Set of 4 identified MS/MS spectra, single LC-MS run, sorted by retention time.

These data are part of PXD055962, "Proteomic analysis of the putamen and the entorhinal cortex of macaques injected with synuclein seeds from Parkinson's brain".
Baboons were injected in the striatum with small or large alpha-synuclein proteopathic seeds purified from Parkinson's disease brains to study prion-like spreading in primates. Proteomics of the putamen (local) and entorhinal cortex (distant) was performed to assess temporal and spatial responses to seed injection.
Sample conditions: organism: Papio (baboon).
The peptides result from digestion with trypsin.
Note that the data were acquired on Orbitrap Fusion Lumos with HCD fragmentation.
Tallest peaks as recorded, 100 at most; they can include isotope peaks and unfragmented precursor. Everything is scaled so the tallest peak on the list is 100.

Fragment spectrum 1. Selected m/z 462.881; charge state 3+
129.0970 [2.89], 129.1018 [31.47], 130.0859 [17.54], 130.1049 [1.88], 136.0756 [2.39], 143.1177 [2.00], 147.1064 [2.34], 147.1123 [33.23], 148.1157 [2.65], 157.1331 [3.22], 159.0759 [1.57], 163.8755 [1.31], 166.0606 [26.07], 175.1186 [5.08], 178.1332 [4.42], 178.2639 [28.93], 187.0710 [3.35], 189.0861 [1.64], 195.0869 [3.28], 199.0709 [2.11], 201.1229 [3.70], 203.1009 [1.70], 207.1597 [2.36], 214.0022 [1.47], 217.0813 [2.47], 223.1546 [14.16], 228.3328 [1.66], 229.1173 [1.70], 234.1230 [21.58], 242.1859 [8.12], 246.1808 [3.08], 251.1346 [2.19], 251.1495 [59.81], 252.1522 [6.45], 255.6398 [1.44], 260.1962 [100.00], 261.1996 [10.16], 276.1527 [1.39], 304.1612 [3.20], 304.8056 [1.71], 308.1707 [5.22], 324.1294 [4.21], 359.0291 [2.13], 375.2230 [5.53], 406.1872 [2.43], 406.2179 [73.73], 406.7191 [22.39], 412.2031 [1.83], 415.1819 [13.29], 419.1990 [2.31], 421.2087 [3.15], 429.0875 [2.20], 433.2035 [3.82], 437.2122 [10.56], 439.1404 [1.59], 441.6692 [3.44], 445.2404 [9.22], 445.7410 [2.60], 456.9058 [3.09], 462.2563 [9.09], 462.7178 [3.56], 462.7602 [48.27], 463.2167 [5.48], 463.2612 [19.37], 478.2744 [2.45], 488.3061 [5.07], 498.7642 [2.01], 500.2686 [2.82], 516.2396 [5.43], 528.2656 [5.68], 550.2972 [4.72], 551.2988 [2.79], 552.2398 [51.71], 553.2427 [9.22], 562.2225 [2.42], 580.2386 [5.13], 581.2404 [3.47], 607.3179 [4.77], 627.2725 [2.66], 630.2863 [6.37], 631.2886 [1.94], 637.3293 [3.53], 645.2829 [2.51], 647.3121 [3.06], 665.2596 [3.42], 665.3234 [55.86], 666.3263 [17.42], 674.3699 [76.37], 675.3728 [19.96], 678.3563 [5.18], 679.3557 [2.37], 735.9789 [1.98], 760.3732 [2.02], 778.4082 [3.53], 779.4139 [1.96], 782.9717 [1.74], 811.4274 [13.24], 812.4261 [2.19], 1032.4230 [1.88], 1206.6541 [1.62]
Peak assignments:
mz,ion
175.1186,y1+
304.1612,y2+
433.2035,y3+
580.2386,y4+
251.1495,b2+
478.2744,b5+
607.3179,b6+
678.3563,b7+
516.2396,y4-CH4SO+
562.2225,y4-H2O+
645.2829,y5-CH4SO+
223.1546,a2+
252.1522,b2+ isotope
581.2404,y4+ isotope
679.3557,b7+ isotope
Peptide: LHLGGEAEM(ox)EER
Assignment confidence: 0.90
PTMs: oxidation on M9 | Calculated mass: 1385.6245 Da | Bonds covered: 8 of 11 | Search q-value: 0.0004
Another precursor seems to contribute: IHGEIDIK/2 at m/z 462.76, with y1+ 147.1123, y2+ 260.1962, b3+ 308.1707, y3+ 375.2230, b4+ 437.2122, y4+ 488.3061, b5+ 550.2972, b6+ 665.3234, y6+ 674.3699, b7+ 778.4082, y7+ 811.4274

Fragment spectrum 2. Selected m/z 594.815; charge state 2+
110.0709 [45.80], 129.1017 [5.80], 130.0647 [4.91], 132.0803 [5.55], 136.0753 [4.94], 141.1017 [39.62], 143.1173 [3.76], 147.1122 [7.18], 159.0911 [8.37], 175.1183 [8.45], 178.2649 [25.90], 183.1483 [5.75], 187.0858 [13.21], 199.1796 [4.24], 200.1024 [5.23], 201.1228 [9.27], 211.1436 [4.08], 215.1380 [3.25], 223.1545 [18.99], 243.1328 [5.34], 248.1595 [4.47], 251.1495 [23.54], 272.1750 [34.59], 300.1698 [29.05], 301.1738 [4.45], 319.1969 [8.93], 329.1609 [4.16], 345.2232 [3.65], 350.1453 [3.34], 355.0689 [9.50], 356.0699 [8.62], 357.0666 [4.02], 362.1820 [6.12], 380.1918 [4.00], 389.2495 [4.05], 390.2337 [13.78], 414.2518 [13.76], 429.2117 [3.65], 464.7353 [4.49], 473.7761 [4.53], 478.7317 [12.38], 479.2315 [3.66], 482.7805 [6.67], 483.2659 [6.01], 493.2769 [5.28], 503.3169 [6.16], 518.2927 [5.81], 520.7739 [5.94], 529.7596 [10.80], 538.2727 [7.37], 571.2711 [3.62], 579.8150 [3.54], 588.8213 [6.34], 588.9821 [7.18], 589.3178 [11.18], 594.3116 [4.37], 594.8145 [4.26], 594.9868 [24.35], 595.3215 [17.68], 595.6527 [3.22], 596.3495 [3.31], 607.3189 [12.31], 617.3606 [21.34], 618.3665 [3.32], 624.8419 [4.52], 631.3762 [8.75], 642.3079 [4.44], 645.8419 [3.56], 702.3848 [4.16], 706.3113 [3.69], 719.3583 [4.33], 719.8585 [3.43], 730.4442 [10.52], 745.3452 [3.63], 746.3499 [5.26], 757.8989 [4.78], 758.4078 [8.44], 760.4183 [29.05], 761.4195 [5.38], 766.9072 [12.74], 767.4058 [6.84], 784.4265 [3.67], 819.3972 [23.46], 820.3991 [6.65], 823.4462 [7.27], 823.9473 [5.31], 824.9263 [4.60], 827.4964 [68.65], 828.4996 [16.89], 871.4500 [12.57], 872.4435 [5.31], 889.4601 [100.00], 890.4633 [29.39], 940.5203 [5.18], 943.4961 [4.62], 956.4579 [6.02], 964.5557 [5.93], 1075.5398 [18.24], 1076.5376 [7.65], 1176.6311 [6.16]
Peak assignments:
mz,ion
147.1122,y1+
248.1595,y2+
319.1969,y3+
390.2337,y4+
503.3169,y5+
631.3762,y6+
760.4183,y7+
889.4601,y8+
1075.5398,y9+
538.2727,y9++
300.1698,b2+
429.2117,b3+
129.1017,y1-H2O+
871.4500,y8-H2O+
529.7596,y9-NH3++
272.1750,a2+
594.8145,precursor++
159.0911,immonium W
301.1738,b2+ isotope
761.4195,y7+ isotope
890.4633,y8+ isotope
1076.5376,y9+ isotope
Peptide: LWEEQLAATK
Assignment confidence: 0.99
PTMs: none | Calculated mass: 1187.6186 Da | Bonds covered: 9 of 9 | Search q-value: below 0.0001
Another precursor seems to contribute: HLEINPDHPIVETLR/3 at m/z 594.99, with y1+ 175.1183, b2+ 251.1495, b3+ 380.1918, y3+ 389.2495, b4+ 493.2769, y4+ 518.2927, b5+ 607.3189, y5+ 617.3606, y6+ 730.4442, b7+ 819.3972, y7+ 827.4964, b8+ 956.4579, y8+ 964.5557, y10+ 1176.6311

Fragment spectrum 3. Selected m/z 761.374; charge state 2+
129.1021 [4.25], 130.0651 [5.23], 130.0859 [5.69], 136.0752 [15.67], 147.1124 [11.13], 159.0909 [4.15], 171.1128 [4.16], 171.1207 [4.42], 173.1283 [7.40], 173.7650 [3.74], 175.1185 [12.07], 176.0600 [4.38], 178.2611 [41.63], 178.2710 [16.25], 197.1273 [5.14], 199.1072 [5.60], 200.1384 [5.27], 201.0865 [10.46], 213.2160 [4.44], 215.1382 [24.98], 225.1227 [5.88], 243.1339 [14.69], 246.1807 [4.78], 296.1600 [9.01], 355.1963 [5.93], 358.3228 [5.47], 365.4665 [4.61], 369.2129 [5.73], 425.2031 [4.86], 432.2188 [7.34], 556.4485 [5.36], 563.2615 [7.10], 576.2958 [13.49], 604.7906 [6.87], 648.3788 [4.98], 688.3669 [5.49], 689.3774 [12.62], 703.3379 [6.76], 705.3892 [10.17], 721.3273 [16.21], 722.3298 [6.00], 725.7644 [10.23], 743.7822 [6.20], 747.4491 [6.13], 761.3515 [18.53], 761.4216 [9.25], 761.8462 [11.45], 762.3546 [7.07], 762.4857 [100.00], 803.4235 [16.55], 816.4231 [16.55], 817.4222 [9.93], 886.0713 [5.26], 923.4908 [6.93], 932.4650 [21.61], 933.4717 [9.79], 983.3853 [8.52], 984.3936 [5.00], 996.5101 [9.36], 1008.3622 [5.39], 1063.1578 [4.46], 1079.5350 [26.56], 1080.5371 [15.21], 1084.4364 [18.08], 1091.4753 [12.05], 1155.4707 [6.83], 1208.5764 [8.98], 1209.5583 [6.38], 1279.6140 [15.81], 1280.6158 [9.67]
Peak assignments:
mz,ion
147.1124,y1+
246.1807,y2+
576.2958,y5+
689.3774,y6+
803.4235,y7+
932.4650,y8+
1079.5350,y9+
1208.5764,y10+
604.7906,y10++
1279.6140,y11+
243.1339,b2+
129.1021,y1-H2O+
130.0859,y1-NH3+
225.1227,b2-H2O+
296.1600,b3-H2O+
425.2031,b4-H2O+
215.1382,a2+
933.4717,y8+ isotope
1080.5371,y9+ isotope
1280.6158,y11+ isotope
Peptide: ELAEFENLSDQVK
Assignment confidence: 0.99
PTMs: none | Calculated mass: 1520.7359 Da | Bonds covered: 9 of 12 | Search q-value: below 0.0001
Another precursor seems to contribute: IPSAVGYQPTLATDM(ox)GTMQER/3 at m/z 761.36, with y1+ 175.1185, b4+ 369.2129, y3+ 432.2188, y4+ 563.2615, b7+ 688.3669, y6+ 721.3273, b8+ 816.4231, y8+ 983.3853, y9+ 1084.4364, y10+ 1155.4707

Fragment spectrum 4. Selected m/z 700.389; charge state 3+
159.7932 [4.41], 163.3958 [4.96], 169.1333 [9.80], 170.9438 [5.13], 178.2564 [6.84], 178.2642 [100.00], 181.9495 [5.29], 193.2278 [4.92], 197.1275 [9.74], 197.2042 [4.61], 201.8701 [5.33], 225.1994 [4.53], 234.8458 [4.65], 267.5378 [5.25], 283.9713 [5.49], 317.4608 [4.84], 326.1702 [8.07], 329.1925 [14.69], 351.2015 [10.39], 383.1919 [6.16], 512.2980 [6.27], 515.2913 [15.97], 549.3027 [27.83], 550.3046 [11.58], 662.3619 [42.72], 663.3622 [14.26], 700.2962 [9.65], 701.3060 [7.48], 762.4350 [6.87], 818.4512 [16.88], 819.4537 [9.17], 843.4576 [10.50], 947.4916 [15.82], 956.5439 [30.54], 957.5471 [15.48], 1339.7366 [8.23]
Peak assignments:
mz,ion
329.1925,y3+
515.2913,y5+
662.3619,y6+
818.4512,y8+
947.4916,y9+
843.4576,b7+
956.5439,b8+
326.1702,int. PVE
383.1919,int. PVEG
663.3622,y6+ isotope
819.4537,y8+ isotope
957.5471,b8+ isotope
Peptide: DLEKPFLLPVEGVFSVPGR
Assignment confidence: 0.90
PTMs: none | Calculated mass: 2098.1463 Da | Bonds covered: 7 of 18 | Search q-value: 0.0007